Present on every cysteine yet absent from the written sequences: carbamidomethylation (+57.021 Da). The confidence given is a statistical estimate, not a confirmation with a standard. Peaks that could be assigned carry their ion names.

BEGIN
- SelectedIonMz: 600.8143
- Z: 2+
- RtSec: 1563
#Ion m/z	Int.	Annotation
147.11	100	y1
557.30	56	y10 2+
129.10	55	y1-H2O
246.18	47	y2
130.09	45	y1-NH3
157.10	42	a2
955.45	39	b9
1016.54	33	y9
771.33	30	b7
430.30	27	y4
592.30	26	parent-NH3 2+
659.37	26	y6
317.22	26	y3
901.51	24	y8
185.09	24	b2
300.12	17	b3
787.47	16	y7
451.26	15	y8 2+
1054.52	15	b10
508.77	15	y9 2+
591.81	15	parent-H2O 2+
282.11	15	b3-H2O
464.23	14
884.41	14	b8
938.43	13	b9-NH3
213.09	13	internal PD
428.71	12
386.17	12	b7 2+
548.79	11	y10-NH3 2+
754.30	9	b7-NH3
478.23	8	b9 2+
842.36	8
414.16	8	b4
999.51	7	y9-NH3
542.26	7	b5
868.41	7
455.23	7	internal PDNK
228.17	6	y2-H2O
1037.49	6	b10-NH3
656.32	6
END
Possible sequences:
* SPDNKNDIAVK 99%
Mods: none | Error: -0.5 ppm | Bonds covered: 9 of 10 | Protein: EGF-like domain-containing protein (LOC127374539, A0A8C4H5Z3) | Cleavage: one end was not made by the enzyme | Order not fixed by the main ion series: N6-D7

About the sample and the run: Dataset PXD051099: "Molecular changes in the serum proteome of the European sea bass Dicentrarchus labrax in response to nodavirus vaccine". Species sampled: Dicentrarchus labrax. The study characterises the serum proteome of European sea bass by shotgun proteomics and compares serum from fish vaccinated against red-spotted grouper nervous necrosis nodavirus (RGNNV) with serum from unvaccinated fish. Serum proteins run briefly into SDS-PAGE, excised as a single band, trypsin digested; peptides separated by reverse-phase nanoLC (Vanquish Neo) and analysed label-free on an Orbitrap Exploris 480. Recorded for this sample: material: blood serum. Proteolysis was carried out with trypsin. What were the spectra measured on? Orbitrap Exploris 480.